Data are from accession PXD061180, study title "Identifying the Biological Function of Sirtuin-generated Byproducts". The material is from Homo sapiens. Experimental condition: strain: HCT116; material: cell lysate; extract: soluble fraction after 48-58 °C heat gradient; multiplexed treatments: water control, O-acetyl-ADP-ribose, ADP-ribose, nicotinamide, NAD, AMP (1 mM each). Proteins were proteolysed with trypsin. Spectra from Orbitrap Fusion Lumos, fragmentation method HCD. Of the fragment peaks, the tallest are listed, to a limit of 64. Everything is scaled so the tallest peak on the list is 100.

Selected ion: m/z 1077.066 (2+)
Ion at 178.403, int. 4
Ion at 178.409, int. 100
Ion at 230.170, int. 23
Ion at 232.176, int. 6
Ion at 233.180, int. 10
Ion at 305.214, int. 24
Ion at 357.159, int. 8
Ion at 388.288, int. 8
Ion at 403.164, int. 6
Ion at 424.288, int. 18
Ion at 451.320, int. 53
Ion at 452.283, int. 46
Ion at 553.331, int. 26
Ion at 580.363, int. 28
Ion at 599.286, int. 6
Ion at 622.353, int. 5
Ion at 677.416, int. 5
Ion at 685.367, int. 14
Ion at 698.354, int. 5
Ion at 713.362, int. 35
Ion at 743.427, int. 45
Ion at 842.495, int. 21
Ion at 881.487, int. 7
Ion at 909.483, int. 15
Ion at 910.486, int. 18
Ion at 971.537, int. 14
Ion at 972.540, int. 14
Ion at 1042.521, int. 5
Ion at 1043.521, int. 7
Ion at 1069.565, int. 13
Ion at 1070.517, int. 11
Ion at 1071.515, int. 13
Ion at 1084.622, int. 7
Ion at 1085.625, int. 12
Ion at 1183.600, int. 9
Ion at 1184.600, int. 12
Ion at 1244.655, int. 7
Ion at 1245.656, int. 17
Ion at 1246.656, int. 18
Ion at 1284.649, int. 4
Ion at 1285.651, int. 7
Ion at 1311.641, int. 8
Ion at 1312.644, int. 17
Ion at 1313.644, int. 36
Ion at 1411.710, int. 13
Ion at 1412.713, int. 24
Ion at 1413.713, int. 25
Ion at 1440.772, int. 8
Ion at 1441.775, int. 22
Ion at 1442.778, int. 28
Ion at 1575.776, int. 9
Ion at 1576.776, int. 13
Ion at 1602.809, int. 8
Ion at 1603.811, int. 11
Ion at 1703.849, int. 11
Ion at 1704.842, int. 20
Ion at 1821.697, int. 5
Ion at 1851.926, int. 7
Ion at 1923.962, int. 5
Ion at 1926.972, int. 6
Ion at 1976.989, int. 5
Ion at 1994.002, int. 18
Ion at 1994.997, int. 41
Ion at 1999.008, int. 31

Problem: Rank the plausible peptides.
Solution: [TMTpro]-FTC[Carbamidomethyl]PVC[Carbamidomethyl]LEVYEK[TMTpro], 0.99

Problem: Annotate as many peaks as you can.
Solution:
305.214  whole tag
357.159  internal-C[Carbamidomethyl]PV
403.164  internal-C[Carbamidomethyl]LE
424.288  a1
451.320  y1
452.283  b1
553.331  b2
580.363  y2
599.286  internal-PVC[Carbamidomethyl]LE
685.367  a3
698.354  internal-PVC[Carbamidomethyl]LEV
713.362  b3
743.427  y3
842.495  y4
881.487  a5
909.483  b5
910.486  b5 13C
971.537  y5
972.540  y5 13C
1084.622  y6
1244.655  y7
1311.641  b8
1440.772  y9